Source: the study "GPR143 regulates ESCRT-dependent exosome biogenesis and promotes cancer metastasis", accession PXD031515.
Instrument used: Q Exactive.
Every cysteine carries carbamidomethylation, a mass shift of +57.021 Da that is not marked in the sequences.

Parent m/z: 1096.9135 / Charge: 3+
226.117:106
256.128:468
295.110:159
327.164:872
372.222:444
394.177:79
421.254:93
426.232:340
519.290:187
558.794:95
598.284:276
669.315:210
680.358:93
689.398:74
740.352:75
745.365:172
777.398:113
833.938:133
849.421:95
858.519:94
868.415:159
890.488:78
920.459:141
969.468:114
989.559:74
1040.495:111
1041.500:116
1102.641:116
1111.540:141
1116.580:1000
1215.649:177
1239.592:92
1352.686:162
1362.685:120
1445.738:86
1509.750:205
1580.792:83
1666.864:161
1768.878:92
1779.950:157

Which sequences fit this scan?
VLHAPLQVMLSGCFLIFM(ox)VPVACGLFPQK, probability 99%

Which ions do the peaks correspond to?
1116.580,y10
372.222,y3
1509.750,y13
519.290,y4
1215.649,y11
1666.864,b15
295.110,int FM(ox)
1779.950,b16
920.459,y8
833.938,b15++
1362.685,y12
1102.641,b10
777.398,b14++
226.117,int PQ
558.794,y10++
849.421,y7
858.519,b8
421.254,b4
1445.738,y13-CH4SO
394.177,int FM(ox)V
890.488,b16++
689.398,y6
989.559,b9

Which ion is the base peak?
m/z 1116.580 is due to y10, that is, the last 10 residues (PVACGLFPQK), charge 1+.

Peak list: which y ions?
y3, y4, y6, y7, y8, y10, y11, y12 and y13.